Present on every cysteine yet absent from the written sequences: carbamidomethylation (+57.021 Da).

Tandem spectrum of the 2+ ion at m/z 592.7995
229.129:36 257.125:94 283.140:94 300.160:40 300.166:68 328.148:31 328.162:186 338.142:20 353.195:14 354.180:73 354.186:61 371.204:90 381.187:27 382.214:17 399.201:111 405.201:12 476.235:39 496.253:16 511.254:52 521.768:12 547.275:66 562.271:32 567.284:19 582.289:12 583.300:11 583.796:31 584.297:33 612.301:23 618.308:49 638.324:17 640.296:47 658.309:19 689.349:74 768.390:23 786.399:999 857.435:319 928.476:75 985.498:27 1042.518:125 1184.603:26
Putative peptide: AAGGAAPAAAAEEK (firm, 99%)
Formula: C49H81N15O19
Monoisotopic mass: 1183.5833 Da
Intensity explained: 83%
Cleavages seen: 10 of 13
Organism: Brucella abortus
Observed mass: 1183.584 Da
Peptide ends: one end was not made by the enzyme
Order not fixed by the main ion series: E12-K14
Fragment matches:
405.201  y_3+
476.235  y_4+
547.275  y_5+
618.308  y_6+
689.349  y_7+
786.399  y_8+
857.435  y_9+
928.476  y_10+
985.498  y_11+
1042.518  y_12+
521.768  y_12++
257.125  b_4+
328.162  b_5+
399.201  b_6+
496.253  b_7+
567.284  b_8+
638.324  b_9+
768.390  y_8-H2O+
381.187  b_6-H2O+
229.129  a_4+
300.166  a_5+
371.204  a_6+
583.796  prec-H2O++
511.254  int. PAAAAE
584.297  prec-H2O++ M+1

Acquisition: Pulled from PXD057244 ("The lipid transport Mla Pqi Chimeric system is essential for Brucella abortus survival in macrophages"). The sample under study is from Brucella abortus. Experimental condition: material: cell lysate; extract: Strep-tag affinity pull-down of MpcA (MagStrep XT beads). Digested with trypsin. Instrument of acquisition: timsTOF Pro.